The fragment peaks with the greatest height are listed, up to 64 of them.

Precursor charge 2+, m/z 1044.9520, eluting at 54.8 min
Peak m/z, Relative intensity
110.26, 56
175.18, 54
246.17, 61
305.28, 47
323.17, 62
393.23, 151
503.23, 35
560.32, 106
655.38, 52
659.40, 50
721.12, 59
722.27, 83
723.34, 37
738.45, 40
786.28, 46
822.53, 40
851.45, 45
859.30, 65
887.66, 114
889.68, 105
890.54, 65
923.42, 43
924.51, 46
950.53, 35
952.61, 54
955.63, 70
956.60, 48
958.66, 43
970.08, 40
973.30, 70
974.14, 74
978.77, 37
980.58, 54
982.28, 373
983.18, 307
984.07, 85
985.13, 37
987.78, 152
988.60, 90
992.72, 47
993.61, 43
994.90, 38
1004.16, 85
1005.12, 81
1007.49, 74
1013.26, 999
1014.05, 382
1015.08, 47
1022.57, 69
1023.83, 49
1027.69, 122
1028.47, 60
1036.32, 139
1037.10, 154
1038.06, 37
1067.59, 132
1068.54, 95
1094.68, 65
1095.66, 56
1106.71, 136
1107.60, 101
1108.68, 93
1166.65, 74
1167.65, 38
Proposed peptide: DAEGM(+15.99)EHHVSEETLDAFR, almost certain, 99%
Mods: oxidation on M5
Monoisotopic mass: 2087.8854 Da
Precursor mass error: +1.9 ppm
Share of listed intensity explained: 24%
Backbone bonds with an ion: 11 of 17
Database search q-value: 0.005
Order taken from the database: A2-E3, G4-E6, T13-D15, A16-F17
Fragment ions:
m/z 110.26: imm(H)
m/z 175.18: y1
m/z 305.28: y2-NH3
m/z 393.23: y3
m/z 721.12: y12 2+
m/z 722.27: y6
m/z 723.34: y6 13C
m/z 786.28: b7
m/z 851.45: y7
m/z 887.66: y15 2+
m/z 923.42: b8
m/z 980.58: y8
m/z 987.78: y17 2+
m/z 1022.57: b9
m/z 1036.32: p-H2O 2+
m/z 1067.59: y9
m/z 1068.54: y9 13C
m/z 1166.65: y10
m/z 1167.65: y10 13C

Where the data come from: The peptides result from digestion with trypsin. Instrument: Orbitrap Fusion; fragmentation: HCD. Fragments were measured at unit resolution, so match them within 0.5 m/z.